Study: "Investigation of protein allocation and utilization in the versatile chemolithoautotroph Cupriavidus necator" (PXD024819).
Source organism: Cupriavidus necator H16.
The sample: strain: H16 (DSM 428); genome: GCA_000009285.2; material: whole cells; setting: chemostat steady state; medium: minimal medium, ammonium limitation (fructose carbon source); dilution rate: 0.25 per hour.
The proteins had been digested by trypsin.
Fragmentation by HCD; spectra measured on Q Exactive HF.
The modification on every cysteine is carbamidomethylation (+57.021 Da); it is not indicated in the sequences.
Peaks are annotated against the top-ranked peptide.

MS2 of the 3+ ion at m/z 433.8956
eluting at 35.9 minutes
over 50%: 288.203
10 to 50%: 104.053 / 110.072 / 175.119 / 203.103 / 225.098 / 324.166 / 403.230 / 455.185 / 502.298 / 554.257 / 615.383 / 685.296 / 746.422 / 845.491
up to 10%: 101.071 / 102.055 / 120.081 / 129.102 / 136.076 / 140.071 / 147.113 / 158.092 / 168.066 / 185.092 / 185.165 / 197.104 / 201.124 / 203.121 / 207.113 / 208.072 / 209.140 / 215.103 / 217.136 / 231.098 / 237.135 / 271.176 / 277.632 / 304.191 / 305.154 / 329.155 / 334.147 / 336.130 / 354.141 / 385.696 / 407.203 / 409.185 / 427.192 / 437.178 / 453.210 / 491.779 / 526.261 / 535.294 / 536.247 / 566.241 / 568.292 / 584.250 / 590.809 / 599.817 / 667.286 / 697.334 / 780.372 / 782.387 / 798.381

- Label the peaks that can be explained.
  175.119 y1 +R, 288.203 y2 +L, 403.230 y3 +D, 502.298 y4 +V, 615.383 y5 +L, 746.422 y6 +M, 845.491 y7 +V, 491.779 y8 2+ +H, 535.294 y9 2+ +S, 599.817 y10 2+ +E, 231.098 b2 +TE, 455.185 b4 +SH, 554.257 b5 +V, 277.632 b5 2+, 685.296 b6 +M, 798.381 b7 +L, 158.092 y1-NH3, 271.176 y2-NH3, 590.809 y10-H2O 2+, 437.178 b4-H2O, 536.247 b5-H2O, 667.286 b6-H2O, 334.147 b6-H2O 2+, 780.372 b7-H2O, 203.103 a2, 427.192 a4, 526.261 a5, 197.104 internal-SH-CO, 209.140 internal-HV-CO, 215.103 internal-VD, 225.098 internal-SH, 237.135 internal-HV, 324.166 internal-SHV, 336.130 internal-ESH-H2O, 354.141 internal-ESH, 453.210 internal-ESHV, 102.055 immonium E, 104.053 immonium M, 110.072 immonium H

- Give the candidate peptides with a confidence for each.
  TESHVMLVDLR (0.99)

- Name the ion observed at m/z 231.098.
  m/z 231.098 corresponds to b2, i.e. the first 2 residues (TE), charge 1+.

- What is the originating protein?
  Serine hydroxymethyltransferase (glyA, Q0K7W0), residues 312 to 322.